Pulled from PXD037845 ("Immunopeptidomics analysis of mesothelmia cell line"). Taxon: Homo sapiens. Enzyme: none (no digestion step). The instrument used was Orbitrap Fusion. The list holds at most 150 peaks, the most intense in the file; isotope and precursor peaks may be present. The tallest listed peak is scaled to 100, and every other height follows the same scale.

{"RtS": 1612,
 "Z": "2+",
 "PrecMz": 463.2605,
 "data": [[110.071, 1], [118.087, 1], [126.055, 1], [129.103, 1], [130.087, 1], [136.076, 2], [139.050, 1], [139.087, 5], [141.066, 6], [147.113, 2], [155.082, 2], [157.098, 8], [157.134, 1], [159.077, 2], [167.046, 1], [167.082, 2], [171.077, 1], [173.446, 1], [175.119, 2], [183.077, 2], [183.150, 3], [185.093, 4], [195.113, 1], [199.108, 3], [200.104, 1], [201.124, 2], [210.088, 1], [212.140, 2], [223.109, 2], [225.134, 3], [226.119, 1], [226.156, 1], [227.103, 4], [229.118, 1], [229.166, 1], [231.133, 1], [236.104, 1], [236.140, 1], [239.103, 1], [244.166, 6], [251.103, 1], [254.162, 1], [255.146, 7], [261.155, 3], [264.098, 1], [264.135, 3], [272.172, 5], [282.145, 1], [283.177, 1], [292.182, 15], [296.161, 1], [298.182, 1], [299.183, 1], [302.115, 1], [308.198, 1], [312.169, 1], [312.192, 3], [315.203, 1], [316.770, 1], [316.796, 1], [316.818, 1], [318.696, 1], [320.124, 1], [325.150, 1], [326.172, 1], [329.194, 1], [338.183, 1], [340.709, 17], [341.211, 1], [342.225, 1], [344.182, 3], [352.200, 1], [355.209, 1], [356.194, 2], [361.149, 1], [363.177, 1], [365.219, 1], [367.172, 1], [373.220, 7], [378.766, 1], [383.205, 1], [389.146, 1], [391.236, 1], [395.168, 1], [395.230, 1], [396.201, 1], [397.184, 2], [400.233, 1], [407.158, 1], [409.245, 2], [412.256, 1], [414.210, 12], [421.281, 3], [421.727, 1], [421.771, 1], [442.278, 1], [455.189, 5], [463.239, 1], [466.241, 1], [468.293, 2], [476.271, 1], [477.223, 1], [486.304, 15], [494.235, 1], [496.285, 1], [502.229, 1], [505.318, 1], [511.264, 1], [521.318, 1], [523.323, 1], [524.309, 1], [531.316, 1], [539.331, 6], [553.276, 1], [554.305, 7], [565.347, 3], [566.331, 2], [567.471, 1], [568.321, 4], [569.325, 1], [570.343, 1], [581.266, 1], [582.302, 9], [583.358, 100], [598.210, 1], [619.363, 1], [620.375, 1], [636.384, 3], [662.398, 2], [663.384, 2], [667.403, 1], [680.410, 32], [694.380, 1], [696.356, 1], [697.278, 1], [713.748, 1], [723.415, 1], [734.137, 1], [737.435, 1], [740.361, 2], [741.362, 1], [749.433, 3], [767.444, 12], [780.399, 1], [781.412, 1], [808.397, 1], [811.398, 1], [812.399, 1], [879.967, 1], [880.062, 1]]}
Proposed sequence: GTSPPLTPR - confident
Modifications: none; Elemental formula: C40H68N12O13; Monoisotopic mass: 924.5029 Da; Precursor error: +3.8 ppm; Backbone bonds with an ion: 7 of 8; Precursor neutral mass: 924.506 Da
Fragment assignments:
b2-H2O	141.066
int(SP-CO)	157.098
b2	159.077
int(SP-H2O)	167.082
y1	175.119
int(SP)	185.093
int(PP)	195.113
int(TP)	199.108
y2-H2O	254.162
y2-NH3	255.146
int(SPP-H2O)	264.135
y2	272.172
int(SPP)	282.145
y5-H2O^2	283.177
y5^2	292.182
int(PPL)	308.198
int(PLT)	312.192
b4-H2O	325.150
y6^2	340.709
y6^2+i	341.211
y3-H2O	355.209
y3-NH3	356.194
y3	373.220
int(SPPL)	395.230
int(PPLT)	409.245
y4-H2O	468.293
y4	486.304
y5-H2O	565.347
y5-NH3	566.331
y5	583.358
y6-H2O	662.398
y6-NH3	663.384
y6	680.410
y7-H2O	749.433
y7	767.444
Apparently also in the isolation window: GEAHVSPEV [z=2] - y1 118.087, y3 344.182, b4 395.168, b5 494.235, b6 581.266